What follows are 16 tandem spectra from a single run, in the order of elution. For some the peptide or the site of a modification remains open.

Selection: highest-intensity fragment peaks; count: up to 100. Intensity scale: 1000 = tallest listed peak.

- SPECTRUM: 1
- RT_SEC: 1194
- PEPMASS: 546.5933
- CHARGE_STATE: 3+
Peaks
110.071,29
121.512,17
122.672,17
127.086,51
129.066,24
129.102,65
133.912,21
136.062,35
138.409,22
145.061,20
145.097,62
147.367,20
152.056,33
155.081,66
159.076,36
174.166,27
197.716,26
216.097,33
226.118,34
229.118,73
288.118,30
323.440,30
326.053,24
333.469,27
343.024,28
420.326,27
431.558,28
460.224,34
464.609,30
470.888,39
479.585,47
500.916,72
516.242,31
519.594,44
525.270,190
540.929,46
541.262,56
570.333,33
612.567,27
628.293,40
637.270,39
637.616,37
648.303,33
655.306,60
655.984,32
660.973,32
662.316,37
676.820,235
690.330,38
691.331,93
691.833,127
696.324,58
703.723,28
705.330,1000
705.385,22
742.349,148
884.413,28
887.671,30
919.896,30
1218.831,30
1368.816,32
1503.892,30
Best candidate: unknown

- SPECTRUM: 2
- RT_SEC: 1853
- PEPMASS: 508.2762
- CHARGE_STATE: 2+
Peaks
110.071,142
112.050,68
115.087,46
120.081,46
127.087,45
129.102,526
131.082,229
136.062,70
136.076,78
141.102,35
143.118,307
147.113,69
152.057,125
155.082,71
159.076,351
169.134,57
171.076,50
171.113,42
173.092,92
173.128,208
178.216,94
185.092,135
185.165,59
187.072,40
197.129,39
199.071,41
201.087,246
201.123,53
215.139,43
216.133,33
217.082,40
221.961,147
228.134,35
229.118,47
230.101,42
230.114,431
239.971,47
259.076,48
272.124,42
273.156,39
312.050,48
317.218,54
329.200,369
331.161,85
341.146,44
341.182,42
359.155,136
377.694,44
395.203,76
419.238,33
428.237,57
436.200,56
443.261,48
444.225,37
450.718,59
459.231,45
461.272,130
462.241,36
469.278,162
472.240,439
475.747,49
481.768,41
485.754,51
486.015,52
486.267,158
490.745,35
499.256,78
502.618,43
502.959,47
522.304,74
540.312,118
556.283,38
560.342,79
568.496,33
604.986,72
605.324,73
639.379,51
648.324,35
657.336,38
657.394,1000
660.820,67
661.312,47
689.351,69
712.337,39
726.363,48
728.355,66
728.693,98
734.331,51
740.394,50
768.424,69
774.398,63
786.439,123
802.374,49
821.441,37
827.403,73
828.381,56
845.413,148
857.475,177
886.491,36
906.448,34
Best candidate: SAAEPVGSKAV
P(correct): 98%
Mods: none
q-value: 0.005
Source protein: D-beta-hydroxybutyrate dehydrogenase, mitochondrial (BDH1, Q02338)
Fragment annotation: 131.082 -> a2, 159.076 -> b2, 171.113 -> y2-H2O, 230.114 -> b3, 272.124 -> int AAE, 273.156 -> int GSK, 317.218 -> y3, 329.200 -> y7++, 331.161 -> a4, 341.146 -> b4-H2O, 341.182 -> int PVGS, 359.155 -> b4, 443.261 -> y5-H2O, 461.272 -> y5, 469.278 -> int PVGSK, 540.312 -> int PVGSKA, 560.342 -> y6, 639.379 -> y7-H2O, 657.394 -> y7, 768.424 -> y8-H2O, 786.439 -> y8, 857.475 -> y9

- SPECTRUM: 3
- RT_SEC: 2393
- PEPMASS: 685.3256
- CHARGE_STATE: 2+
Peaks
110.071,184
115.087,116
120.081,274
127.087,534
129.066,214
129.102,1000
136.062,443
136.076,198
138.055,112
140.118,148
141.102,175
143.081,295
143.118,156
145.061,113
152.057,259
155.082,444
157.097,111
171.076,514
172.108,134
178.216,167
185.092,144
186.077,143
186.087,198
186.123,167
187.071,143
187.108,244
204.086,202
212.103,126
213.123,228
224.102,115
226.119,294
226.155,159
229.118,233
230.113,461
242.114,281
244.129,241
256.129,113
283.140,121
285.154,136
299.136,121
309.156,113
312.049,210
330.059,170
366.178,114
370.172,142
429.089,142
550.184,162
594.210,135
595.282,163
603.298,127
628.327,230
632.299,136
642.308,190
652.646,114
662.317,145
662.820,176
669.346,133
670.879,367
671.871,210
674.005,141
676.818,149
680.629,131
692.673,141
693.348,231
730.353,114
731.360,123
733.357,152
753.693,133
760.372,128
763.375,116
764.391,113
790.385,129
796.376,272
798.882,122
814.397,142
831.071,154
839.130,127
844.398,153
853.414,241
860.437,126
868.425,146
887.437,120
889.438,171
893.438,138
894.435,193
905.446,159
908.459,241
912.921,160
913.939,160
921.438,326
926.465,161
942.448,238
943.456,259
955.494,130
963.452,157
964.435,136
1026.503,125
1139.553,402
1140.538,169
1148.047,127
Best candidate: none found

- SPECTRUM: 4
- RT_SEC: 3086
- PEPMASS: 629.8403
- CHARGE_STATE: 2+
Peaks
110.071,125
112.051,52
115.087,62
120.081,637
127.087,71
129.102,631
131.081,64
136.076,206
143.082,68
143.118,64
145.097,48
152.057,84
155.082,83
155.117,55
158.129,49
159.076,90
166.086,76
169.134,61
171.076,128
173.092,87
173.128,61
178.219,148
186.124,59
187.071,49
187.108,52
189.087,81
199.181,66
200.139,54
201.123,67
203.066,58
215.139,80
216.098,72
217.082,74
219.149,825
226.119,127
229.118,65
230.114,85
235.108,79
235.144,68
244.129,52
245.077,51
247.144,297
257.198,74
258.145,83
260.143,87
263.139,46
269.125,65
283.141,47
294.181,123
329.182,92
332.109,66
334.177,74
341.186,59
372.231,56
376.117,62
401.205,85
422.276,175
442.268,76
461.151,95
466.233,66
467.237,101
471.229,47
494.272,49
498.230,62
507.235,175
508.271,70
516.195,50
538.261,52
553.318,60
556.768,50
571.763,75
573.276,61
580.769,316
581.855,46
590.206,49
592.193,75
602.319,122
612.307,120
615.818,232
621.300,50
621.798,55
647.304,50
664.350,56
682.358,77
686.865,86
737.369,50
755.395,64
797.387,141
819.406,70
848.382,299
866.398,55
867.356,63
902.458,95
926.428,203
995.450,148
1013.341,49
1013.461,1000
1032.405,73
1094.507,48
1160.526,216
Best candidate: no peptide assigned
A peptide near this m/z would explain some peaks: VFSEDEMKKF [z=2] - 166.086 -> y1, 247.144 -> b2, 294.181 -> y2, 334.177 -> b3, 422.276 -> y3, 553.318 -> y4, 682.358 -> y5, 797.387 -> y6, 926.428 -> y7, 1013.461 -> y8, 1160.526 -> y9

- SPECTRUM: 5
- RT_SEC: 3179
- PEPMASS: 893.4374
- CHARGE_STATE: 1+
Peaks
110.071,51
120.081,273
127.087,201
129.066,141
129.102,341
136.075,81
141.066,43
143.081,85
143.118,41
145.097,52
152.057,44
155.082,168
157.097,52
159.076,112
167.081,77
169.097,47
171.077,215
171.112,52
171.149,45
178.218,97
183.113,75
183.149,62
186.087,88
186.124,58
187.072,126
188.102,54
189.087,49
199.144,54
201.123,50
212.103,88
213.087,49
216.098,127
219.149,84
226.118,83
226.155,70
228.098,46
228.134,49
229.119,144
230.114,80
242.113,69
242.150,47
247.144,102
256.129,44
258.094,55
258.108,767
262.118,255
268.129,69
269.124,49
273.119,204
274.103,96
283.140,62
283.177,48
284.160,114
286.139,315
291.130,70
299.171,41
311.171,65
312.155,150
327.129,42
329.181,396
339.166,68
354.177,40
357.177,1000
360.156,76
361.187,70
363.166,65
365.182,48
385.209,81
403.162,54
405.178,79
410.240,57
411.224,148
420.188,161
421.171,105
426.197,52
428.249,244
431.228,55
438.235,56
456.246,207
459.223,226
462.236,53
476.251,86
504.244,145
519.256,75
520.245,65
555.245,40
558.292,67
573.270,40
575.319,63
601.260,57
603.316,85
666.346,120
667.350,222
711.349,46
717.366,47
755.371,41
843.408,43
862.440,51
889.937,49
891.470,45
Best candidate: AGEVVFNTG
P(correct): 90%
Mods: none
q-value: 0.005
Source protein: Carbamoyl-phosphate synthase [ammonia], mitochondrial (CPS1, P31327)
Fragment annotation: 120.081 -> immonium F, 129.066 -> b2, 159.076 -> y2-H2O, 230.114 -> a3, 258.108 -> b3, 268.129 -> int GEV-H2O, 273.119 -> y3-H2O, 286.139 -> int GEV, 291.130 -> y3, 329.181 -> a4, 339.166 -> b4-H2O, 357.177 -> b4, 361.187 -> int VFN, 363.166 -> int FNT, 385.209 -> int GEVV, 420.188 -> y4-H2O, 421.171 -> y4-NH3, 428.249 -> a5, 438.235 -> b5-H2O, 456.246 -> b5, 462.236 -> int VFNT, 519.256 -> y5-H2O, 520.245 -> y5-NH3, 575.319 -> a6, 603.316 -> b6

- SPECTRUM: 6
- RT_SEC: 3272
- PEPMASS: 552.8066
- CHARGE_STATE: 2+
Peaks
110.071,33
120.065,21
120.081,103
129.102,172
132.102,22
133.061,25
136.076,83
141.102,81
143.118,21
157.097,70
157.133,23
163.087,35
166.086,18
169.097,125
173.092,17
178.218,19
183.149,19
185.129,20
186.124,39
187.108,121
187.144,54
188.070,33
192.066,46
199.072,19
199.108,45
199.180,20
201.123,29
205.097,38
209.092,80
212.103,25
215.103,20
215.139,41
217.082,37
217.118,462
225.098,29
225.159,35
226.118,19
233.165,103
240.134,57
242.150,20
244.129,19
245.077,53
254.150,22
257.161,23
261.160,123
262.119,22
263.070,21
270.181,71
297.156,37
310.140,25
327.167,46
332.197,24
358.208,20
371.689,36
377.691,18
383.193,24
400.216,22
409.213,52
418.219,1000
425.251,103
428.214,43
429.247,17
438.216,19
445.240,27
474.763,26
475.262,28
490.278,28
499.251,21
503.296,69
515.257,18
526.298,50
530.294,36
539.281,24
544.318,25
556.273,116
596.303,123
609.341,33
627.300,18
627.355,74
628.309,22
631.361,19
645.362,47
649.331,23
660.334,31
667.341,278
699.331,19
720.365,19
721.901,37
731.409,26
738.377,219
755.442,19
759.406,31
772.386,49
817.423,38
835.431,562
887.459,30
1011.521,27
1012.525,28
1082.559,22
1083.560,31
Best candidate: VGIPAATNSFK
P(correct): 95%
Mods: none
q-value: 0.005
Source protein: Guanine nucleotide-binding protein G(I)/G(S)/G(O) subunit gamma-14 (GNG14, A0A1W2PPG7)
Fragment annotation: 120.081 -> immonium F, 129.102 -> a2, 141.102 -> int PA-CO, 157.097 -> b2, 169.097 -> int PA, 173.092 -> int AT, 226.118 -> int AAT-H2O, 240.134 -> int PAA, 244.129 -> int AAT, 270.181 -> b3, 409.213 -> y8-H2O++, 418.219 -> y8++, 474.763 -> y9++, 475.262 -> y9++ isotope, 596.303 -> y5, 649.331 -> y6-H2O, 667.341 -> y6, 720.365 -> y7-H2O, 738.377 -> y7, 817.423 -> y8-H2O, 835.431 -> y8
Apparently also in the isolation window: FLAPSSGVQPT [z=2] - 120.065 -> y1, 217.118 -> y2, 261.160 -> b2, 332.197 -> b3, 429.247 -> b4, 660.334 -> b7, 759.406 -> b8, 772.386 -> y8, 887.459 -> b9

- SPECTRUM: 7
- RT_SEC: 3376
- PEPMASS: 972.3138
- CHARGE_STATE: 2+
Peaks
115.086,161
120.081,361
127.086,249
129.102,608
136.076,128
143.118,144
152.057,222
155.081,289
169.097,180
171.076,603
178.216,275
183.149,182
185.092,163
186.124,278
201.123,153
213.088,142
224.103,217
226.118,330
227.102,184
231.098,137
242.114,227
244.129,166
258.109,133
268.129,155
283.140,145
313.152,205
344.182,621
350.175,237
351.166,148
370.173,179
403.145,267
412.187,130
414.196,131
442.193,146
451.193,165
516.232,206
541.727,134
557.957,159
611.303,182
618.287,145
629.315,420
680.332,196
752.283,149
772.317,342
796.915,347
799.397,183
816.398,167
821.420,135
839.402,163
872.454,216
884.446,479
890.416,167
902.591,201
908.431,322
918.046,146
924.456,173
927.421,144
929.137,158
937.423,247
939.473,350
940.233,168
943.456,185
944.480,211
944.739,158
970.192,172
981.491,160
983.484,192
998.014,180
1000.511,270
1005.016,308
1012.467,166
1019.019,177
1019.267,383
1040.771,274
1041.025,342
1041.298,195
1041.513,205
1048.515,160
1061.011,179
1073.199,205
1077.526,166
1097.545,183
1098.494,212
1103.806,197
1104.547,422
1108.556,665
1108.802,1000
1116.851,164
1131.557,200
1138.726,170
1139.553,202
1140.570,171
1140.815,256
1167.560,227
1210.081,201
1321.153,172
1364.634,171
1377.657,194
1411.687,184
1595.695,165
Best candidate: unassigned

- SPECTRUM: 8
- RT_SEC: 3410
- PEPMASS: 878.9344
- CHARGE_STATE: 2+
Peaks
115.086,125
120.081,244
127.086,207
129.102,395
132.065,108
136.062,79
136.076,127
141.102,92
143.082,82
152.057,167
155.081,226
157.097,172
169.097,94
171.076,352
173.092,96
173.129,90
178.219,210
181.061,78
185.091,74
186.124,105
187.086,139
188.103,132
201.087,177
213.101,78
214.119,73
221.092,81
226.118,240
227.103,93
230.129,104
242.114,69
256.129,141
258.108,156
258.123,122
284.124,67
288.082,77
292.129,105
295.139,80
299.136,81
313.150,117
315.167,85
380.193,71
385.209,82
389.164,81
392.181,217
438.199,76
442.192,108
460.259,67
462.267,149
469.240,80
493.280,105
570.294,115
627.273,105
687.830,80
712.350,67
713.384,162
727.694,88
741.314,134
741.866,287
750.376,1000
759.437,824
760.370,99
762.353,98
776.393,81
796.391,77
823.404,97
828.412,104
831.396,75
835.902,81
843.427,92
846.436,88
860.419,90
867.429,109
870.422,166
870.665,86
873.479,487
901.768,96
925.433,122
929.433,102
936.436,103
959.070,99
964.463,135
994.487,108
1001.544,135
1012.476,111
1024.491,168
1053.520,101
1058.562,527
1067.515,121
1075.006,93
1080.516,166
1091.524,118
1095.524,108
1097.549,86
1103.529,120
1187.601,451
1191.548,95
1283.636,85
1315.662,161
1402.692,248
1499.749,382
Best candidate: AWPSQEGQNPSLSSIR
P(correct): 99%
Mods: none
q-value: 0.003
Source protein: Carbamoyl-phosphate synthase [ammonia], mitochondrial (CPS1, P31327)
Fragment annotation: 230.129 -> a2, 258.123 -> b2, 295.139 -> int PSQ-H2O, 299.136 -> int NPS, 313.150 -> int PSQ, 385.209 -> int PSLS, 442.192 -> int PSQE, 462.267 -> y4, 627.273 -> int PSQEGQ, 741.866 -> y14-NH3++, 750.376 -> y14++, 759.437 -> y7, 870.422 -> precursor-NH3++, 873.479 -> y8, 1001.544 -> y9, 1058.562 -> y10, 1187.601 -> y11, 1315.662 -> y12, 1402.692 -> y13, 1499.749 -> y14

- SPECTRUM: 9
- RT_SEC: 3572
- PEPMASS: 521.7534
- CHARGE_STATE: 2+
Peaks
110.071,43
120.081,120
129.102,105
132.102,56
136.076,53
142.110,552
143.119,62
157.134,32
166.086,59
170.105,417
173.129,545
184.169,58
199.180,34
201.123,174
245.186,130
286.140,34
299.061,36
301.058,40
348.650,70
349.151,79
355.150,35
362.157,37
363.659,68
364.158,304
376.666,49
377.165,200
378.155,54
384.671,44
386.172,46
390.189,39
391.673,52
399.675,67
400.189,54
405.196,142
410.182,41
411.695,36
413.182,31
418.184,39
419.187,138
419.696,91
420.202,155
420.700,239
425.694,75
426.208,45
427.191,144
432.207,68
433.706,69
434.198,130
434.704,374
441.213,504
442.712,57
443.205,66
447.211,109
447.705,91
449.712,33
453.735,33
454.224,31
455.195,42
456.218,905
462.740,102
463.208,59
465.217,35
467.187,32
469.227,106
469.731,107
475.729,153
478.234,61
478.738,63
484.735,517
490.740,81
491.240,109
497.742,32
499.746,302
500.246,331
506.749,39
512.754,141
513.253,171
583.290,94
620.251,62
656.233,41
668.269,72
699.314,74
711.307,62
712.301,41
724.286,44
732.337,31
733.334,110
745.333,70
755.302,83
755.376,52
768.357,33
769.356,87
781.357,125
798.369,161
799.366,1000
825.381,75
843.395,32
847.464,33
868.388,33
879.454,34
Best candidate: no confident match

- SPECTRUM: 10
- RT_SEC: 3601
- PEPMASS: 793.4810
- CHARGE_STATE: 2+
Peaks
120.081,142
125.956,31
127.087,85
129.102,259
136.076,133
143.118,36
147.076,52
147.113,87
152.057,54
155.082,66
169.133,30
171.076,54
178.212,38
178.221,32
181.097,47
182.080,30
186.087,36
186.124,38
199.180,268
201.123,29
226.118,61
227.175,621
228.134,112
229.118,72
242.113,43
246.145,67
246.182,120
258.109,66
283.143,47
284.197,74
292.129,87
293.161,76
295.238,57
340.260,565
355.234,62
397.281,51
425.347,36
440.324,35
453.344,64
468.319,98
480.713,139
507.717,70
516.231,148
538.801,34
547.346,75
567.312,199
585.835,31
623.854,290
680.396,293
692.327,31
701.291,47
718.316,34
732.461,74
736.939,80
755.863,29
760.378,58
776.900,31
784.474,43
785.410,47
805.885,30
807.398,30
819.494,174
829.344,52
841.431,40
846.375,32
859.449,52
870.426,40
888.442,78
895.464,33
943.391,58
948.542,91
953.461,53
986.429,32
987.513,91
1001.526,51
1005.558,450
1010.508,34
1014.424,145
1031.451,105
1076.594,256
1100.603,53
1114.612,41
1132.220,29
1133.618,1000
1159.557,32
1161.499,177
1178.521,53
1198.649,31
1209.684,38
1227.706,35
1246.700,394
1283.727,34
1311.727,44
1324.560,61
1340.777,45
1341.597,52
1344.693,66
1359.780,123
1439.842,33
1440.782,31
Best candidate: unassigned

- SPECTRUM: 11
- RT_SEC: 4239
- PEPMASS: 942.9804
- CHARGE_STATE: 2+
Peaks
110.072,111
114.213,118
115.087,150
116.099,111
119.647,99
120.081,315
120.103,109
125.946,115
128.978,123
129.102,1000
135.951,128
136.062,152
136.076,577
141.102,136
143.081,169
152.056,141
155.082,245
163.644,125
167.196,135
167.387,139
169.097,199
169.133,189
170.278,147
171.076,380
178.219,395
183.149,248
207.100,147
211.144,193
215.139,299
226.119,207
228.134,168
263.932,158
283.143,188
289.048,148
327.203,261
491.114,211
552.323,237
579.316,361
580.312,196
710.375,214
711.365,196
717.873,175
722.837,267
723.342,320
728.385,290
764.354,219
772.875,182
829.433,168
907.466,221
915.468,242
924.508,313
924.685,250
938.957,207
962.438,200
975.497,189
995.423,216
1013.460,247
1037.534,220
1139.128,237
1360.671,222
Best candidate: not identified

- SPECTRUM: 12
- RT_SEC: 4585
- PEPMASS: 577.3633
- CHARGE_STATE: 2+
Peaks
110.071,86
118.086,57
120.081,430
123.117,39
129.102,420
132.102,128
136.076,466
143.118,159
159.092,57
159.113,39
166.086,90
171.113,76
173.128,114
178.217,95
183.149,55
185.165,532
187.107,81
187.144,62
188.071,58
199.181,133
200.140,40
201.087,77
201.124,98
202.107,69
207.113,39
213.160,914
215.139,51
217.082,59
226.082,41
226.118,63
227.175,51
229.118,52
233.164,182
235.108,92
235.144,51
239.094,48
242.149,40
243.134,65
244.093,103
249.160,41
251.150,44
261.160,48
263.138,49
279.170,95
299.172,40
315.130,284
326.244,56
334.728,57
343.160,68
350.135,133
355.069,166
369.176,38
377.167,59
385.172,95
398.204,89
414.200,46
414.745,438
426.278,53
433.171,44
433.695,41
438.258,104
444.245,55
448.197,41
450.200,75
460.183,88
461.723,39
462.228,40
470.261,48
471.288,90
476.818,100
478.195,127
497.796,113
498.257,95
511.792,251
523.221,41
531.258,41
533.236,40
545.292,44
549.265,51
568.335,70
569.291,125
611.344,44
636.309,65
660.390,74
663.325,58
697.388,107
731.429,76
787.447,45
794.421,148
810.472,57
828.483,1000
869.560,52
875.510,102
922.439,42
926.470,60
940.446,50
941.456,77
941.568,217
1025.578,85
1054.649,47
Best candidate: VLLPASEIAKL
P(correct): 95%
Mods: none
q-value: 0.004
Source protein: Kelch-like protein 5 (KLHL5, Q96PQ7)
Fragment annotation: 132.102 -> y1, 185.165 -> a2, 213.160 -> b2, 326.244 -> b3, 385.172 -> int PASE, 414.745 -> y8++, 471.288 -> y9++, 498.257 -> int PASEI, 569.291 -> int PASEIA, 660.390 -> y6, 731.429 -> y7, 810.472 -> y8-H2O, 828.483 -> y8, 941.568 -> y9, 1054.649 -> y10

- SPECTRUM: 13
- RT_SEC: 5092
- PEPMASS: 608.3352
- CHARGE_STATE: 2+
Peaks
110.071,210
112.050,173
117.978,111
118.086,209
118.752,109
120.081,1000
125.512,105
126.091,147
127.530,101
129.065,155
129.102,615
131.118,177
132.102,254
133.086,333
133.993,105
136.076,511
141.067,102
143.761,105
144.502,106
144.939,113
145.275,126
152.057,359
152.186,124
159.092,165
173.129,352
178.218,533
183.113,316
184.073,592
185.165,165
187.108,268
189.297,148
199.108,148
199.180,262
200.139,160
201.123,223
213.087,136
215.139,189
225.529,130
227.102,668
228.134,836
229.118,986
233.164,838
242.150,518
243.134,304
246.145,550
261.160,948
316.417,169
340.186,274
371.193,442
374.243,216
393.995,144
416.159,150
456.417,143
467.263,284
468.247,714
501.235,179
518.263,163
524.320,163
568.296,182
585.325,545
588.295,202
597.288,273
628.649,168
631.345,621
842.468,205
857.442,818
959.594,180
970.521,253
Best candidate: FLLEQPEIQV
P(correct): 95%
Mods: none
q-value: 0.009
Source protein: Alpha-2-antiplasmin (SERPINF2, P08697)
Fragment annotation: 118.086 -> y1, 120.081 -> immonium F, 228.134 -> y2-H2O, 229.118 -> y2-NH3, 233.164 -> a2, 246.145 -> y2, 261.160 -> b2, 340.186 -> int PEI, 371.193 -> int LEQ, 374.243 -> b3, 468.247 -> int LEQP, 568.296 -> y5-NH3, 585.325 -> y5, 631.345 -> b5, 857.442 -> b7, 970.521 -> b8

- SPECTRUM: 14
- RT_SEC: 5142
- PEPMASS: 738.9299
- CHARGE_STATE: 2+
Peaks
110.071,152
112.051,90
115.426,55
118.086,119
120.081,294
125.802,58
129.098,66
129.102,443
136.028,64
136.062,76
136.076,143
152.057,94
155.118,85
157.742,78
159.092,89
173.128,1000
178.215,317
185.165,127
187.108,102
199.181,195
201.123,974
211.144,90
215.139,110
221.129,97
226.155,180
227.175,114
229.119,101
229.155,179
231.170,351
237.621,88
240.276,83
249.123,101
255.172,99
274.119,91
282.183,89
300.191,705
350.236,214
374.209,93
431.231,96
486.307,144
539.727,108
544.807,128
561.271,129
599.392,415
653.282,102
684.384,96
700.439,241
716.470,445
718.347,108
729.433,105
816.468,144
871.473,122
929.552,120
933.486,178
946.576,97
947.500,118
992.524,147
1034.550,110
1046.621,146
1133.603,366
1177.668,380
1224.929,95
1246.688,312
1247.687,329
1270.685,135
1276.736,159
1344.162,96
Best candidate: VTVGIVASGCFVLIV
P(correct): 85%
Mods: none
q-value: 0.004
Source protein: Olfactory receptor 10G8 (OR10G8, Q8NGN5)
Fragment annotation: 118.086 -> y1, 120.081 -> immonium F, 173.128 -> a2, 201.123 -> b2, 231.170 -> y2, 282.183 -> b3-H2O, 300.191 -> b3, 1133.603 -> b12, 1177.668 -> y12, 1246.688 -> b13, 1247.687 -> b13 isotope, 1276.736 -> y13

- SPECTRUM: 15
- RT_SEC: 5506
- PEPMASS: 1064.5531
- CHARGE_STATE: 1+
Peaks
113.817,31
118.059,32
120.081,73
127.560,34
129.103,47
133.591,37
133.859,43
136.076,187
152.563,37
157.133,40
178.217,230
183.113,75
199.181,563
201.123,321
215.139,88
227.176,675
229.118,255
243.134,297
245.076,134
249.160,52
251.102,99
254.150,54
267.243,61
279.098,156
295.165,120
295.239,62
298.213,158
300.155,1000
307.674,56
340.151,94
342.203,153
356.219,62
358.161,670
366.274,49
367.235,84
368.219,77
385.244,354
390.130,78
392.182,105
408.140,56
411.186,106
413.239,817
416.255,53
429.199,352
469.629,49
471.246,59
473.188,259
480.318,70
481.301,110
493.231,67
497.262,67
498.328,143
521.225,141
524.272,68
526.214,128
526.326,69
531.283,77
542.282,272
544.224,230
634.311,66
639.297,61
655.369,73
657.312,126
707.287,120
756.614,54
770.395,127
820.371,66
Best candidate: ILADLEDYL
P(correct): 95%
Mods: none
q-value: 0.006
Fragment annotation: 136.076 -> immonium Y, 199.181 -> a2, 227.176 -> b2, 295.165 -> y2, 298.213 -> b3, 300.155 -> int LAD, 340.151 -> int DLE-H2O, 358.161 -> int DLE, 385.244 -> a4, 390.130 -> int EDY-H2O, 392.182 -> y3-H2O, 408.140 -> int EDY, 413.239 -> b4, 429.199 -> int ADLE, 473.188 -> int DLED, 498.328 -> a5, 521.225 -> y4-H2O, 526.326 -> b5, 634.311 -> y5-H2O, 655.369 -> b6, 770.395 -> b7, 820.371 -> y7-H2O

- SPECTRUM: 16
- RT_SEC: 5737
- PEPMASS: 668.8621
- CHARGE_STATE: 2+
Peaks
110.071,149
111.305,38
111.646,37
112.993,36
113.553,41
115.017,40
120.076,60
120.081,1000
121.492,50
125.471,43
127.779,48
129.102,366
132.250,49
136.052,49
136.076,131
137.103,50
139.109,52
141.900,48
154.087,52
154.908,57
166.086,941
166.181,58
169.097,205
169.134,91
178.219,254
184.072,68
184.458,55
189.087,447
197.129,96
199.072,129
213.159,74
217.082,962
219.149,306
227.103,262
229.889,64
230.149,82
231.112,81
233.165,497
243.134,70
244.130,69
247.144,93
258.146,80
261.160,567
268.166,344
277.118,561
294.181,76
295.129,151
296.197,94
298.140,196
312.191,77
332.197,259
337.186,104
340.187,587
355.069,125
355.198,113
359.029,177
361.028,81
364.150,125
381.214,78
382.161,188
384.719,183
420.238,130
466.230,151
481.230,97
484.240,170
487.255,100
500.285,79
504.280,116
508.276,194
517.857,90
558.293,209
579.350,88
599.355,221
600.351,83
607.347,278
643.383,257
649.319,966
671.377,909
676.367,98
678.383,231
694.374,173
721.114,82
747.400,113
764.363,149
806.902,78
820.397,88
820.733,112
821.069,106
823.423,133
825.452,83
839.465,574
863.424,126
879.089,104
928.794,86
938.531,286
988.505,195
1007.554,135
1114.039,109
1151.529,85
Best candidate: unassigned

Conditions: Source organism: Homo sapiens. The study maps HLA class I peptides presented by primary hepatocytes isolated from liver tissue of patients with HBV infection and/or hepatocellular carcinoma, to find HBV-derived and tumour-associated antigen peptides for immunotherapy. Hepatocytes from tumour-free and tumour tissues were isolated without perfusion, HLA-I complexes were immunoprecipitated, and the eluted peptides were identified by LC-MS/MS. Experimental condition: extract: HLA-I bound peptides (immunoprecipitation). A protease was not used on the sample before the peptides were measured. Fragment spectra were generated by HCD and measured on Orbitrap Fusion Lumos.